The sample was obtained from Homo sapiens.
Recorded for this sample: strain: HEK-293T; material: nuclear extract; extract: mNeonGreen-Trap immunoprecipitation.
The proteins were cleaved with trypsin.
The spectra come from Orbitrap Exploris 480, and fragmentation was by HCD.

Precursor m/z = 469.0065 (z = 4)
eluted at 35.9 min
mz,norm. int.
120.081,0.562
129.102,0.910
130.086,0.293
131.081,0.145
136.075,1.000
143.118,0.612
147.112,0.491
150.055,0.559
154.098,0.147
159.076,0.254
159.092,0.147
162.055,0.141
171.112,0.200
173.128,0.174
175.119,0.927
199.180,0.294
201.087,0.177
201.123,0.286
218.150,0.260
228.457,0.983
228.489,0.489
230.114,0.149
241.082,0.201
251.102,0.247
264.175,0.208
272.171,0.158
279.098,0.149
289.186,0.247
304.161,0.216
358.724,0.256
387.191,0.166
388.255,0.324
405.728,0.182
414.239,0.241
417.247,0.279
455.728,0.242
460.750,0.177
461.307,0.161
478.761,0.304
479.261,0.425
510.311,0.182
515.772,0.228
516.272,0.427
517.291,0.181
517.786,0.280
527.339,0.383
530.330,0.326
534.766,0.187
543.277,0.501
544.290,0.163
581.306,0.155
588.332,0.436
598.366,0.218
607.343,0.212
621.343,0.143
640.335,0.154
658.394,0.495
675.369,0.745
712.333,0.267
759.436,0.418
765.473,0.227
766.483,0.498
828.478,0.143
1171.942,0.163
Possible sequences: {"KRLAETQEEISAEVAAK": "very strong"}
PTMs: none; Elemental formula: C79H137N23O29; Calculated mass: 1871.9953 Da; Backbone bonds with an ion: 10 of 16; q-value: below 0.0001; Source protein: Putative RNA-binding protein Luc7-like 2 (LUC7L2, Q9Y383); Protein's organism: Homo sapiens; Observed mass: 1871.997 Da; Order not shown by the fragments: K1-E5, T6-Q7, A12-E13
Identified fragments:
y1-18 129.102
y7 675.369
b9^2 543.277
y1 147.112
y6 588.332
y4 388.255
b8^2 478.761
y1-17 130.086
y2-17 201.123
y2 218.150
y3 289.186
b7^2 414.239
b5 598.366
b9-17^2 534.766
b7-17^2 405.728